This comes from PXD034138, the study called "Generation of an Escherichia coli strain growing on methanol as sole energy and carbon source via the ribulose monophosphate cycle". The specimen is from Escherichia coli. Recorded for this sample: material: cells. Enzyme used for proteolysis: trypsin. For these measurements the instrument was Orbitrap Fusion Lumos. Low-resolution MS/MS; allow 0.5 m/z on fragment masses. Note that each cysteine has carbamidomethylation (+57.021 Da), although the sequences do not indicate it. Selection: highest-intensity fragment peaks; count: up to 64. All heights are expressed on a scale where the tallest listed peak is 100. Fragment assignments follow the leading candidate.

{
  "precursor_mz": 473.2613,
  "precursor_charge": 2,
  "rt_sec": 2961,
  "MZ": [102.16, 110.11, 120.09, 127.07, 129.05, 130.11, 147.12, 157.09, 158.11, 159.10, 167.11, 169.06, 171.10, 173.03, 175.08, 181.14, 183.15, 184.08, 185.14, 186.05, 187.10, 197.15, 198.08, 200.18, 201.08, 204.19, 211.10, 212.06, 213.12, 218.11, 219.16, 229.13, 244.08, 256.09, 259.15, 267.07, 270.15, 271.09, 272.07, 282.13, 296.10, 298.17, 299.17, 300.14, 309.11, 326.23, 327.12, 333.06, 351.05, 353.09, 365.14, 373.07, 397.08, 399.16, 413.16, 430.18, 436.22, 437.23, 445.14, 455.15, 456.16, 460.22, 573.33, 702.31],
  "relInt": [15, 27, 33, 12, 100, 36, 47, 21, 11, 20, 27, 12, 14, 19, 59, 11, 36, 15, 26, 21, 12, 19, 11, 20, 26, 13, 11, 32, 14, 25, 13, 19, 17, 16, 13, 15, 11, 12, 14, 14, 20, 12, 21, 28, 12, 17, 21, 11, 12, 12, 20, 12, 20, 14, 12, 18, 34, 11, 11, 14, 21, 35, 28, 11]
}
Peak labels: y1 +K 147.12, y2 +A 218.11, y3 +F 365.14, y4 +A 436.22, b2 +PN 212.06, b3 +N 326.23, b4 +A 397.08, y1-H2O 129.05, y2-NH3 201.08, b3-NH3 309.11, a3 298.17, F immonium 120.09, y4+i 437.23
Candidates:
#1 PNNAIAFAK [confident]
Elemental formula: C43H68N12O12; Calculated monoisotopic mass: 944.5080 Da; Bond coverage: 7 of 8; Measured neutral mass: 944.508 Da; Termini: one end was not made by the enzyme; Order taken from the database: P1-N2